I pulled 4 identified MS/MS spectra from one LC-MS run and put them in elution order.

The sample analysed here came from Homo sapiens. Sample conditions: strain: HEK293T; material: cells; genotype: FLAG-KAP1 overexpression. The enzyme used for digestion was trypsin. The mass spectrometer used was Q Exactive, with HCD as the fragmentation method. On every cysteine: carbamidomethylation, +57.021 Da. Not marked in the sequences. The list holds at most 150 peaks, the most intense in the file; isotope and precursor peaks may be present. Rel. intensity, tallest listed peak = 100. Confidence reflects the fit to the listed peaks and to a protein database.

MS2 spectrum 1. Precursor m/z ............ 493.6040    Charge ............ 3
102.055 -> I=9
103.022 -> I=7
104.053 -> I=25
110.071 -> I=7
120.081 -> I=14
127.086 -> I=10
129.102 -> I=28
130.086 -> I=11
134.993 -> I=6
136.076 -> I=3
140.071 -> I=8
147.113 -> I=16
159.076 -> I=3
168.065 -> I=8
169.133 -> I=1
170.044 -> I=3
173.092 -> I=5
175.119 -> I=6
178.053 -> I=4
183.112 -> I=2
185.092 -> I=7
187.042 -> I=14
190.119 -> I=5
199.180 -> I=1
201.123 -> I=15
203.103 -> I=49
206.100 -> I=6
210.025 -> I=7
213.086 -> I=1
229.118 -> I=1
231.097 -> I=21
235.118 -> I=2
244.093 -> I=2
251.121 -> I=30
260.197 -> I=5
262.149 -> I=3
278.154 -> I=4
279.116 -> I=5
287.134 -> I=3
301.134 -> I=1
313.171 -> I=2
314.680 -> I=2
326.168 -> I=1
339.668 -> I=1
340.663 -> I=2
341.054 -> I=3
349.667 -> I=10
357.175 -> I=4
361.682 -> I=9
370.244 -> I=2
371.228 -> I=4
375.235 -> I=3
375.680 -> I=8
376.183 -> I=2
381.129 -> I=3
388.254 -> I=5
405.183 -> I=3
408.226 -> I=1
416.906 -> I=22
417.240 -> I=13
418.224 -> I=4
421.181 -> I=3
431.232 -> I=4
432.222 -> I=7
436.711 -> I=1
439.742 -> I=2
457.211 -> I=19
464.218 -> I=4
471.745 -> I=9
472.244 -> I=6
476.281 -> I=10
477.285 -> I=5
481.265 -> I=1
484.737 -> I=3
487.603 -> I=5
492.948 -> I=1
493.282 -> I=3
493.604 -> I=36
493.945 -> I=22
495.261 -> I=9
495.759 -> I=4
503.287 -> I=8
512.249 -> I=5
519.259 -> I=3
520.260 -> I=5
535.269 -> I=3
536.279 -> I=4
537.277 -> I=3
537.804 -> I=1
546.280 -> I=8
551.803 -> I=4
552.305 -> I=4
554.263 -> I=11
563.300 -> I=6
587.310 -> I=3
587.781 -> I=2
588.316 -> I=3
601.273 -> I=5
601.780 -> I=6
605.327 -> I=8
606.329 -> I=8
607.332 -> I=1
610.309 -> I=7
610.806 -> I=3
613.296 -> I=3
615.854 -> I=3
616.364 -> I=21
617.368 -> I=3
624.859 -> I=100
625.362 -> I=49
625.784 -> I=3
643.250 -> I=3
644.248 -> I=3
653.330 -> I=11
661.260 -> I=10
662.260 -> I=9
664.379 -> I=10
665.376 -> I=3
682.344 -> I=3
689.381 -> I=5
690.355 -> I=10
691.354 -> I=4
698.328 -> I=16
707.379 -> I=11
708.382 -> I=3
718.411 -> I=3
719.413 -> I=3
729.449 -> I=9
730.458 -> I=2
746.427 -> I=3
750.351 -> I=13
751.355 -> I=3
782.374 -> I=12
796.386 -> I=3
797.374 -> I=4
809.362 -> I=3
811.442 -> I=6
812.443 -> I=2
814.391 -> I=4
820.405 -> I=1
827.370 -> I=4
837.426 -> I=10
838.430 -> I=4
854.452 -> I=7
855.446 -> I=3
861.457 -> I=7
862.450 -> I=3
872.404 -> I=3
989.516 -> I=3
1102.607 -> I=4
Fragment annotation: 147.113 = y1 | 260.197 = y2 | 388.254 = y3 | 503.287 = y4 | 616.364 = y5 | 729.449 = y6 | 624.859 = y10^2 | 416.906 = y10^3 | 689.381 = y11^2 | 231.097 = b2 | 613.296 = b5 | 750.351 = b6 | 375.680 = b6^2 | 432.222 = b7^2 | 546.280 = b9^2 | 610.309 = b10^2 | 129.102 = y1-18 | 130.086 = y1-17 | 370.244 = y3-18 | 371.228 = y3-17 | 615.854 = y10-18^2 | 213.086 = b2-18 | 203.103 = a2 | 487.603 = prec-18^3 | 493.604 = prec^3 | 357.175 = internal-LDQ | 512.249 = internal-EPRE | 520.260 = internal-PREH | 746.427 = internal-PREHLL | 102.055 = imm E | 110.071 = imm H | 376.183 = b6^2 iso1 | 417.240 = y10^3 iso1 | 610.806 = b10^2 iso1 | 617.368 = y5 iso1 | 625.362 = y10^2 iso1 | 730.458 = y6 iso1 | 751.355 = b6 iso1
Likeliest peptide: TEPREHLLDQLK
ID confidence: near certain, 99%
Mods: none | Chemical formula: C64H107N19O21 | Share of listed intensity explained: 45% | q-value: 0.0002 | Protein's organism: Homo sapiens | Precursor neutral mass: 1477.790 Da
Apparently also in the isolation window: MIVDPVEPHGEMK/3 at m/z 494.58, with 278.154 = y2 | 464.218 = y4 | 601.273 = y5 | 698.328 = y6 | 827.370 = y7

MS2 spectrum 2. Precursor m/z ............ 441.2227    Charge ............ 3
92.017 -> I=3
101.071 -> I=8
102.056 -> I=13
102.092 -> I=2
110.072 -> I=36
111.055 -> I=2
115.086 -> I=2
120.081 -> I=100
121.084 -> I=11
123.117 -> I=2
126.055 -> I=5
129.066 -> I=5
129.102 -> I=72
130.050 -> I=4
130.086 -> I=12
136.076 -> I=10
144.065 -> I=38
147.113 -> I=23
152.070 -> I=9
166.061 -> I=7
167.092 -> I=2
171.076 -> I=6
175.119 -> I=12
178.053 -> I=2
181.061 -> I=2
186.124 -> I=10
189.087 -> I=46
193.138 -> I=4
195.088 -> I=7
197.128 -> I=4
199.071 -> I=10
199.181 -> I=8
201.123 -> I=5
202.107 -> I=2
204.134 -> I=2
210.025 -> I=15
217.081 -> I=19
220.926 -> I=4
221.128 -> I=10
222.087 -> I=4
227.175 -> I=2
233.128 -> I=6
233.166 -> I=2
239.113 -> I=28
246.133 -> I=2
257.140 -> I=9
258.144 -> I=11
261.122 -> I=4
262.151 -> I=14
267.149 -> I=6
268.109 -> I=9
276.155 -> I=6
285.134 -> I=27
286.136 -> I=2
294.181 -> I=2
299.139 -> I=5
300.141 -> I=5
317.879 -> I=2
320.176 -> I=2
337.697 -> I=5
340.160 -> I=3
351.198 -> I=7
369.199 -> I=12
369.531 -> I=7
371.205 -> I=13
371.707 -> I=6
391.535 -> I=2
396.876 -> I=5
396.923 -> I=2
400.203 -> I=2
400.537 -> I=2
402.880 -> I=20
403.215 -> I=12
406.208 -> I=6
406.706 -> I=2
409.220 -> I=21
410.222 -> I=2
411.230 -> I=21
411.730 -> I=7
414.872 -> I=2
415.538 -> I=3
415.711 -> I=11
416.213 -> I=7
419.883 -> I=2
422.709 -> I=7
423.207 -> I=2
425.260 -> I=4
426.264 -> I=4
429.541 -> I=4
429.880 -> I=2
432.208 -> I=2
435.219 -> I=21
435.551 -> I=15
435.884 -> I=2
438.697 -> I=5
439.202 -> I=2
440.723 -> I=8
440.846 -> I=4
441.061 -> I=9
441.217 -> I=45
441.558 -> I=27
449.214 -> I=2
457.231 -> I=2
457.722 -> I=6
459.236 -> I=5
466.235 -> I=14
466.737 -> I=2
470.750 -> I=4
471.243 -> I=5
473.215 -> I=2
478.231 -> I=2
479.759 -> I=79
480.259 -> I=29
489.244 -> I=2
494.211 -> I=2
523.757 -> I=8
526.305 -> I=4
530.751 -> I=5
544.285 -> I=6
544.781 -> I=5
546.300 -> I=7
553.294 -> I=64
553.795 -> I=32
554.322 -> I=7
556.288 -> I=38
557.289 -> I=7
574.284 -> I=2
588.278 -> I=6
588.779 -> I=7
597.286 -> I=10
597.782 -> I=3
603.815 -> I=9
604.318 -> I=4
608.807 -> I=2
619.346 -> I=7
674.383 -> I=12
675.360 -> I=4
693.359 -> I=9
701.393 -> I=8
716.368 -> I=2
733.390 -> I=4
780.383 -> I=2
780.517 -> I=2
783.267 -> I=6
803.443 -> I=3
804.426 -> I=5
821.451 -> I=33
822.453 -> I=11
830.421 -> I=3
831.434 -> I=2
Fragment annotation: 147.113 = y1 | 276.155 = y2 | 674.383 = y5 | 337.697 = y5^2 | 821.451 = y6 | 411.230 = y6^2 | 479.759 = y7^2 | 320.176 = y7^3 | 553.294 = y8^2 | 369.199 = y8^3 | 603.815 = y9^2 | 402.880 = y9^3 | 217.081 = b2 | 459.236 = b7^2 | 523.757 = b8^2 | 588.278 = b9^2 | 129.102 = y1-18 | 130.086 = y1-17 | 258.144 = y2-18 | 803.443 = y6-18 | 804.426 = y6-17 | 470.750 = y7-18^2 | 471.243 = y7-17^2 | 544.285 = y8-18^2 | 199.071 = b2-18 | 189.087 = a2 | 435.219 = prec-18^3 | 257.140 = internal-FH-28 | 285.134 = internal-FH | 546.300 = internal-FLRE | 554.322 = internal-HFLR | 102.056 = imm E | 110.072 = imm H | 120.081 = imm F | 121.084 = imm F iso1 | 286.136 = internal-FH iso1 | 369.531 = y8^3 iso1 | 403.215 = y9^3 iso1 | 411.730 = y6^2 iso1 | 435.551 = prec-18^3 iso1 | 435.884 = prec-18^3 iso2 | 480.259 = y7^2 iso1 | 553.795 = y8^2 iso1 | 588.779 = b9^2 iso1 | 604.318 = y9^2 iso1 | 822.453 = y6 iso1
Likeliest peptide: DTFHFLREEK
ID confidence: near certain, 99%
Mods: none | Chemical formula: C60H88N16O18 | Share of listed intensity explained: 56% | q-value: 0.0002 | Precursor neutral mass: 1320.646 Da

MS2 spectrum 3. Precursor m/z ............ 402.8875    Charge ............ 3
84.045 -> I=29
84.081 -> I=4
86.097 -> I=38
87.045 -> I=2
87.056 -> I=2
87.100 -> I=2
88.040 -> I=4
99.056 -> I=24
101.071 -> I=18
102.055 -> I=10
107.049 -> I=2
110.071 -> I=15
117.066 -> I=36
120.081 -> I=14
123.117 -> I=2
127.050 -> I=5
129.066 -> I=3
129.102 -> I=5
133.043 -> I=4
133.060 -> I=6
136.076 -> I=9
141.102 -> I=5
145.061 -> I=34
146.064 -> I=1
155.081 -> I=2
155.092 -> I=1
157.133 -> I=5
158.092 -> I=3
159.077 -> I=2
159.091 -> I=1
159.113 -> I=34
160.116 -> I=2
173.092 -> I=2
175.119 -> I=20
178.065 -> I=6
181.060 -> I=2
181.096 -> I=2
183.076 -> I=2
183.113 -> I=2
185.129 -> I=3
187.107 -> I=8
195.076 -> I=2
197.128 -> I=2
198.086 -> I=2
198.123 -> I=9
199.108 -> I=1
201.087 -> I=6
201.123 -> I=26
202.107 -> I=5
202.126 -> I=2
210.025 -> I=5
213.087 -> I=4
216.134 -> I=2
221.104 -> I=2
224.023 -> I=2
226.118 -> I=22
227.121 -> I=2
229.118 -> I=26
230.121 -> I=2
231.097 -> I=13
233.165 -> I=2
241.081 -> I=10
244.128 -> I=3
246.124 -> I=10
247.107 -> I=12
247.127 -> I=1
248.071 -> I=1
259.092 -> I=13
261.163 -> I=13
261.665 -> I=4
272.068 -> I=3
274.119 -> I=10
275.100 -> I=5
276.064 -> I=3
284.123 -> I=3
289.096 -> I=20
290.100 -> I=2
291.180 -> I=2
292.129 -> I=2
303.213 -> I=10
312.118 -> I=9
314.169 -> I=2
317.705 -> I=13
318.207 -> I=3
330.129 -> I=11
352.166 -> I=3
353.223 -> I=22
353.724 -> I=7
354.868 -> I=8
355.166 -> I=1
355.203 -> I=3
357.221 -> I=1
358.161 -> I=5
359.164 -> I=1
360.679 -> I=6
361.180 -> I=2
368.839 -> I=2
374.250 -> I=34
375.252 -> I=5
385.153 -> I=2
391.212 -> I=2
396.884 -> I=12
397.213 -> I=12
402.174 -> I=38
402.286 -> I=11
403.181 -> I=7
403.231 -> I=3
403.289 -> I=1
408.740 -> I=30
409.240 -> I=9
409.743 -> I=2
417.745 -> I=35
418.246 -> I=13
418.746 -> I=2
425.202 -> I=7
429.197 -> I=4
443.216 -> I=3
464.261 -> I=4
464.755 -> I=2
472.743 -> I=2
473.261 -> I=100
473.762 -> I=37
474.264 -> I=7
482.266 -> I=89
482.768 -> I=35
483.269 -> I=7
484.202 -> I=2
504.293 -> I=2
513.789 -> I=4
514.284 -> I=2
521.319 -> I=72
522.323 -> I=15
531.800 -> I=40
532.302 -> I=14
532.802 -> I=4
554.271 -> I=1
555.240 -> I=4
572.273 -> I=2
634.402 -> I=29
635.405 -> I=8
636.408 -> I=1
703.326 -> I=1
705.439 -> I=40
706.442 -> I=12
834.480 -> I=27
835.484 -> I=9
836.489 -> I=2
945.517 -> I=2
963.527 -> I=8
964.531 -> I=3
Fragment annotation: 175.119 = y1 | 303.213 = y2 | 374.250 = y3 | 521.319 = y4 | 261.163 = y4^2 | 634.402 = y5 | 317.705 = y5^2 | 705.439 = y6 | 353.223 = y6^2 | 834.480 = y7 | 417.745 = y7^2 | 963.527 = y8 | 482.266 = y8^2 | 531.800 = y9^2 | 354.868 = y9^3 | 145.061 = b2 | 244.128 = b3 | 158.092 = y1-17 | 357.221 = y3-17 | 504.293 = y4-17 | 408.740 = y7-18^2 | 945.517 = y8-18 | 473.261 = y8-18^2 | 127.050 = b2-18 | 226.118 = b3-18 | 484.202 = b5-18 | 555.240 = b6-18 | 117.066 = a2 | 216.134 = a3 | 396.884 = prec-18^3 | 397.213 = prec-17^3 | 157.133 = internal-AL-28 | 159.113 = internal-SV-28 | 173.092 = internal-EA-28 | 183.076 = internal-EA-18 | 185.129 = internal-AL | 187.107 = internal-SV | 201.087 = internal-EA | 201.123 = internal-VE-28 | 229.118 = internal-VE | 231.097 = internal-EE-28 | 241.081 = internal-EE-18 | 259.092 = internal-EE | 312.118 = internal-EEA-18 | 314.169 = internal-EAL | 330.129 = internal-EEA | 358.161 = internal-VEE | 403.231 = internal-ALFA | 429.197 = internal-VEEA | 443.216 = internal-EEAL | 84.045 = imm E-18 | 84.081 = imm K-17 | 86.097 = imm L/I | 102.055 = imm E | 120.081 = imm F | 87.100 = imm L/I iso1 | 146.064 = b2 iso1 | 160.116 = internal-SV-28 iso1 | 202.126 = internal-VE-28 iso1 | 227.121 = b3-18 iso1 | 230.121 = internal-VE iso1 | 261.665 = y4^2 iso1 | 318.207 = y5^2 iso1 | 353.724 = y6^2 iso1 | 355.203 = y9^3 iso1 | 359.164 = internal-VEE iso1 | 375.252 = y3 iso1 | 409.240 = y7-18^2 iso1 | 409.743 = y7-18^2 iso2 | 418.246 = y7^2 iso1 | 418.746 = y7^2 iso2 | 473.762 = y8-18^2 iso1 | 474.264 = y8-18^2 iso2 | 482.768 = y8^2 iso1 | 483.269 = y8^2 iso2 | 522.323 = y4 iso1 | 532.302 = y9^2 iso1 | 532.802 = y9^2 iso2 | 635.405 = y5 iso1 | 636.408 = y5 iso2 | 706.442 = y6 iso1 | 835.484 = y7 iso1 | 836.489 = y7 iso2 | 964.531 = y8 iso1
Likeliest peptide: GSVEEALFAKR
ID confidence: near certain, 99%
Mods: none | Chemical formula: C53H87N15O17 | Share of listed intensity explained: 79% | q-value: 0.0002 | Precursor neutral mass: 1205.641 Da

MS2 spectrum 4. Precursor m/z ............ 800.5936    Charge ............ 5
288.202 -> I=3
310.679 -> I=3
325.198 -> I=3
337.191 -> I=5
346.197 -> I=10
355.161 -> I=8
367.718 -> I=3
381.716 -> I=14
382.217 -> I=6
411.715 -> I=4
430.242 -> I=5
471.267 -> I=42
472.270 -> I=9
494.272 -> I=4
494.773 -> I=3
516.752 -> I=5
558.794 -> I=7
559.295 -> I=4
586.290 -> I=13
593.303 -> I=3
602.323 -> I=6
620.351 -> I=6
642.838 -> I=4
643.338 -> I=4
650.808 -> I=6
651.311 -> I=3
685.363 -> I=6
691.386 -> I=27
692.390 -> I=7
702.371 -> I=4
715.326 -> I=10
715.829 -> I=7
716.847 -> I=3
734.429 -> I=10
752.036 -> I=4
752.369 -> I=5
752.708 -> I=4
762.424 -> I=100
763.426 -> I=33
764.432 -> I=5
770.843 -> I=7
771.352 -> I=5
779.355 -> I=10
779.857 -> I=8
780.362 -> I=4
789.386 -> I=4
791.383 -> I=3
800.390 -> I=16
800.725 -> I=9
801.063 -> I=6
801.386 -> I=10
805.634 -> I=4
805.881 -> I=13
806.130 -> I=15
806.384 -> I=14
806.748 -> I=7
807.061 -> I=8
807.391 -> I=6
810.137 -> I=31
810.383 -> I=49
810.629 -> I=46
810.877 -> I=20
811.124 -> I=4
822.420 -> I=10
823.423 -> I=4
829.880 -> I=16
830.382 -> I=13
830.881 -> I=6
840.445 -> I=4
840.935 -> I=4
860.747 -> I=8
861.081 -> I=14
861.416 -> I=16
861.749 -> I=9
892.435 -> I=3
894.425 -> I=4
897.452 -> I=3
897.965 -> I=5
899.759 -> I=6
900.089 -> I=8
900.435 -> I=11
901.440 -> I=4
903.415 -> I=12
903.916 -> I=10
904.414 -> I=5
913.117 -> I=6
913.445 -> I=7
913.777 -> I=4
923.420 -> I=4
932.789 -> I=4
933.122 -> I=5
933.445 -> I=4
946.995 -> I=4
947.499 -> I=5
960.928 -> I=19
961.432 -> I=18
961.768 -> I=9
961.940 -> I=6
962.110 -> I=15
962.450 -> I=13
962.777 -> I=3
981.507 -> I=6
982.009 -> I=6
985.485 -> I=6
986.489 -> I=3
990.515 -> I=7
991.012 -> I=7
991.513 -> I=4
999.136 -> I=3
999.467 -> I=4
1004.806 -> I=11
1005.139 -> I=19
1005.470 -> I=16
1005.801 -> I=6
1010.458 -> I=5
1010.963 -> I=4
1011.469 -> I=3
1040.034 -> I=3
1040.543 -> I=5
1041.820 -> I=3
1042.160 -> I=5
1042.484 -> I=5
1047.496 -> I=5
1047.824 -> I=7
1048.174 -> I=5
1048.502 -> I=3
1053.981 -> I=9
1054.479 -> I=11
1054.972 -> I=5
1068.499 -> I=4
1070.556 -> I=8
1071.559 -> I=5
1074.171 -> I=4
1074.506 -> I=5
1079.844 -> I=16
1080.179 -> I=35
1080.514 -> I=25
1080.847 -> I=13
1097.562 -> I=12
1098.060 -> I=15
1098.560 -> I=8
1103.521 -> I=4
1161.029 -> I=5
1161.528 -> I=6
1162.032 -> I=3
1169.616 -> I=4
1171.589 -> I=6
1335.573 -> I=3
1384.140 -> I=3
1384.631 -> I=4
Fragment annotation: 471.267 = y4 | 586.290 = y5 | 685.363 = y6 | 822.420 = y7 | 411.715 = y7^2 | 985.485 = y8 | 650.808 = y10^2 | 715.326 = y11^2 | 779.355 = y12^2 | 829.880 = y13^2 | 903.415 = y14^2 | 960.928 = y15^2 | 1010.458 = y16^2 | 1053.981 = y17^2 | 1103.521 = y18^2 | 1161.029 = y19^2 | 899.759 = y22^3 | 932.789 = y23^3 | 1004.806 = y25^3 | 1047.496 = y26^3 | 1079.844 = y27^3 | 325.198 = b3 | 620.351 = b6 | 310.679 = b6^2 | 691.386 = b7 | 346.197 = b7^2 | 762.424 = b8 | 381.716 = b8^2 | 430.242 = b9^2 | 494.272 = b10^2 | 558.794 = b11^2 | 702.371 = b14^2 | 897.452 = b17^2 | 946.995 = b18^2 | 990.515 = b19^2 | 1040.034 = b20^2 | 1097.562 = b21^2 | 770.843 = y12-17^2 | 337.191 = b7-18^2 | 593.303 = b12-18^2 | 642.838 = b13-18^2 | 643.338 = b13-17^2 | 981.507 = b19-18^2 | 734.429 = a8 | 355.161 = internal-PQE | 382.217 = b8^2 iso1 | 472.270 = y4 iso1 | 494.773 = b10^2 iso1 | 559.295 = b11^2 iso1 | 651.311 = y10^2 iso1 | 692.390 = b7 iso1 | 715.829 = y11^2 iso1 | 763.426 = b8 iso1 | 764.432 = b8 iso2 | 779.857 = y12^2 iso1 | 780.362 = y12^2 iso2 | 823.423 = y7 iso1 | 830.382 = y13^2 iso1 | 830.881 = y13^2 iso2 | 900.089 = y22^3 iso1 | 903.916 = y14^2 iso1 | 904.414 = y14^2 iso2 | 933.122 = y23^3 iso1 | 947.499 = b18^2 iso1 | 961.432 = y15^2 iso1 | 961.940 = y15^2 iso2 | 962.450 = y15^2 iso3 | 982.009 = b19-18^2 iso1 | 986.489 = y8 iso1 | 991.012 = b19^2 iso1 | 991.513 = b19^2 iso2 | 1005.139 = y25^3 iso1 | 1005.470 = y25^3 iso2 | 1005.801 = y25^3 iso3 | 1010.963 = y16^2 iso1 | 1011.469 = y16^2 iso2 | 1040.543 = b20^2 iso1 | 1047.824 = y26^3 iso1 | 1054.479 = y17^2 iso1 | 1054.972 = y17^2 iso2 | 1080.179 = y27^3 iso1 | 1080.514 = y27^3 iso2 | 1080.847 = y27^3 iso3 | 1098.060 = b21^2 iso1 | 1098.560 = b21^2 iso2 | 1161.528 = y19^2 iso1 | 1162.032 = y19^2 iso2
Likeliest peptide: APRPPTAAPQESVTFKDVSVDFTQEEWYHVDPAQR
ID confidence: near certain, 99%
Mods: none | Chemical formula: C179H264N48O57 | Share of listed intensity explained: 63% | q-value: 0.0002 | Protein's organism: Homo sapiens | Precursor neutral mass: 3997.932 Da